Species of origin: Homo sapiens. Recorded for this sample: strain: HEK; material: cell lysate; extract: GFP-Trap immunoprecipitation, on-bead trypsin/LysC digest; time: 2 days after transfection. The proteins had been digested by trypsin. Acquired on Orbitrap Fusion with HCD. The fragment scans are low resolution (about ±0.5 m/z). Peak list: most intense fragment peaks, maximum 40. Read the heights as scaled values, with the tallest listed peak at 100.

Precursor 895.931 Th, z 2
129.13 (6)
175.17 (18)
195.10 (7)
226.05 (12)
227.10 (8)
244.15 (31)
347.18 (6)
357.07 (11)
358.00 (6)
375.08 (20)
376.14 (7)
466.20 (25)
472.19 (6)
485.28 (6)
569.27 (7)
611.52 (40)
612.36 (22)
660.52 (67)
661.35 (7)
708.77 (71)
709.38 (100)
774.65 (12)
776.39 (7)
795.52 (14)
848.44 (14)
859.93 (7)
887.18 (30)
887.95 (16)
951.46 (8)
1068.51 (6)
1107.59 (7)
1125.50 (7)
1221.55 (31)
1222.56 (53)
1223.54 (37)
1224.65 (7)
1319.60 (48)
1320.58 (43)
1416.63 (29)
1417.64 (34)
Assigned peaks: 175.17 is y1, 466.20 is y3, 848.44 is y7, 1068.51 is y9, 1125.50 is y10, 1222.56 is y11, 611.52 is y11++, 1319.60 is y12, 660.52 is y12++, 1416.63 is y13, 708.77 is y13++, 774.65 is y14++, 244.15 is b2, 375.08 is b3, 472.19 is b4, 569.27 is b5, 1107.59 is y10-H2O, 226.05 is b2-H2O, 357.07 is b3-H2O, 347.18 is a3, 887.18 is parent-H2O++, 1223.54 is y11 isotope, 1320.58 is y12 isotope
Candidate peptides:
  QDMPPPGGYGPIDYKR, probability 0.99
Elemental formula: C80H119N21O24S
Intensity explained: 67%
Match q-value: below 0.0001
Protein: NADH dehydrogenase [ubiquinone] 1 alpha subcomplex subunit 13 (NDUFA13, Q9P0J0)
Residues: 8-23
Taxon: Homo sapiens
Measured neutral mass: 1789.847 Da
Order not fixed by the main ion series: Q1-D2, G8-Y9, G10-D13, Y14-K15